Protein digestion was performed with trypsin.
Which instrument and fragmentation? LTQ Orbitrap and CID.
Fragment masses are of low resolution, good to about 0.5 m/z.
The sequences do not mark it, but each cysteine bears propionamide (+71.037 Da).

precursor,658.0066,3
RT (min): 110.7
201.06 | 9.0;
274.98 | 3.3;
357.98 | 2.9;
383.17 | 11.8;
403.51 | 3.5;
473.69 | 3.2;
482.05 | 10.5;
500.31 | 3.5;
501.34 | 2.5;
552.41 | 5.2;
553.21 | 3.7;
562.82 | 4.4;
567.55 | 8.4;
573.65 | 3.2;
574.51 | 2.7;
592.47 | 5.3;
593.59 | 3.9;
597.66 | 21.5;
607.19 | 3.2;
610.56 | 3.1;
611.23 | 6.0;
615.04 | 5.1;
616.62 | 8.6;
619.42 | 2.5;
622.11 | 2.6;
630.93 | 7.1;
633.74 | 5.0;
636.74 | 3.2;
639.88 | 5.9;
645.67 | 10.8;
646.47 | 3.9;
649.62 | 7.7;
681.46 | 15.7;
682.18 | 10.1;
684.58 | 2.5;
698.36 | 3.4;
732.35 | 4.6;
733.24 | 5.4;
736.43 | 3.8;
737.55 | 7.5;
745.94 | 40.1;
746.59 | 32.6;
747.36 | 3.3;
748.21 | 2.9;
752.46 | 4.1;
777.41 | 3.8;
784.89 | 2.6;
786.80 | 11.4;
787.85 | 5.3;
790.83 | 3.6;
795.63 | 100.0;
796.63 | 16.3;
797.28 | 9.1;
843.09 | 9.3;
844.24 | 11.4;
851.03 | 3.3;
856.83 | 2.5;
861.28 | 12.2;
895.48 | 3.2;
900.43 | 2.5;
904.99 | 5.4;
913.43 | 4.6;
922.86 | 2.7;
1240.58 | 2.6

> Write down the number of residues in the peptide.
17 residues long.

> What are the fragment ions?
- y6, 732.35
- y7 +E, 861.28
- y11^2, 681.46
- y12^2 +E, 745.94
- y13^2 +V, 795.63
- y15^2 +AE, 895.48
- y15^3, 597.66
- b4, 383.17
- b5 +V, 482.05
- b6 +E, 611.23
- b11, 1240.58
- b16^2, 913.43
- y13-H2O^2 or y13-NH3^2, 786.80

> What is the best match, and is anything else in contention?
1. [Gln->pyro-Glu]-QAAEVEMQKIESELKQK (prob. 0.99)

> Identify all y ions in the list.
y6, y7, y11, y12, y13 and y15.

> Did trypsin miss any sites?
Yes; the enzyme missed 2, after K9 and K15.

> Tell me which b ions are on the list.
b4, b5, b6, b11 and b16.